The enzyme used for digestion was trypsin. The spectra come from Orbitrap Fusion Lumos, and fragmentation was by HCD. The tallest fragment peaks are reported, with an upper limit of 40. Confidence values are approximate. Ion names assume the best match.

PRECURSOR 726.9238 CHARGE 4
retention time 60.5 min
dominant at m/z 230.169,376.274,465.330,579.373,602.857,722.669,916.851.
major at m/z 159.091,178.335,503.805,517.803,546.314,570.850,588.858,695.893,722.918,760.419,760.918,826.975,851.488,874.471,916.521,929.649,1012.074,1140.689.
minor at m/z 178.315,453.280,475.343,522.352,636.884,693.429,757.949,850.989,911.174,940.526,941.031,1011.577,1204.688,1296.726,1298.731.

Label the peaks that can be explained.
376.274 (y1), 475.343 (y2), 929.649 (y4), 465.330 (y4^2), 522.352 (y5^2), 579.373 (y6^2), 636.884 (y7^2), 693.429 (y8^2), 757.949 (y9^2), 850.989 (y10^2), 453.280 (b4^2), 517.803 (b5^2), 546.314 (b6^2), 602.857 (b7^2), 695.893 (b8^2), 760.419 (b9^2), 874.471 (b11^2), 722.669 (prec-NH3^4), 159.091 (imm. W), 230.169 (whole tag), 722.918 (prec-NH3^4 iso1), 760.918 (b9^2 iso1), 851.488 (y10^2 iso1)

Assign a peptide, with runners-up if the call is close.
(tmt)-K(tmt)GFNEGLWEIDNNPK(tmt)VK(tmt)
Estimated confidence: secure

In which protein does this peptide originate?
PC4 and SFRS1-interacting protein (PSIP1, O75475), residues 75 to 91.